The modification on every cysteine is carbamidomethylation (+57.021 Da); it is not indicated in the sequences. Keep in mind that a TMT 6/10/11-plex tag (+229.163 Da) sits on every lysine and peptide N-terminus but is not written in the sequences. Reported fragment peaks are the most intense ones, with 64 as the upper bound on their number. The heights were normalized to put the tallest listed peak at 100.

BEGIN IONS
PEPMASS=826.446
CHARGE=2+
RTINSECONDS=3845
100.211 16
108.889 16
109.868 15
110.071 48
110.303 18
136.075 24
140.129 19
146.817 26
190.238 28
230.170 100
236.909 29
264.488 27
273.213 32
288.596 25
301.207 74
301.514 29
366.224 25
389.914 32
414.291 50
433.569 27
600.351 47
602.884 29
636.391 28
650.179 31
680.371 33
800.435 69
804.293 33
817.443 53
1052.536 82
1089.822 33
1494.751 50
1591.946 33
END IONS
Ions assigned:
ion	m/z
cleaved tag	230.170
y9+	1052.536
b1+	301.207
b6+	800.435
precursor-H2O++	817.443
b2+	414.291
b4+	600.351
a1+	273.213
immonium Y	136.075
Suggested sequence: ALADAEVSYTVQR [very likely, 90%]
Chemical formula: C69[13C]4H119N18[15N]O24
Theoretical neutral mass: 1650.8780 Da
Explained intensity: 45%
Cleavages seen: 4 of 12
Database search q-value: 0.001
From protein: Thimet oligopeptidase (THOP1, A0ABI7YAK7)
Organism: Felis catus
Stretches of unproven order: A3-D4, A5-E6, V7-R13

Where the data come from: Organism of origin: Felis catus. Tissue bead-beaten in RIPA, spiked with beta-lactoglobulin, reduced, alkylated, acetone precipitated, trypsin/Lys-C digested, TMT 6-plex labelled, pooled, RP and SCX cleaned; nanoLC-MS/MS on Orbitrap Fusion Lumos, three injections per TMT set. Sample details: material: kidney medulla. Digestion was done with trypsin. The spectra were recorded on Orbitrap Fusion Lumos.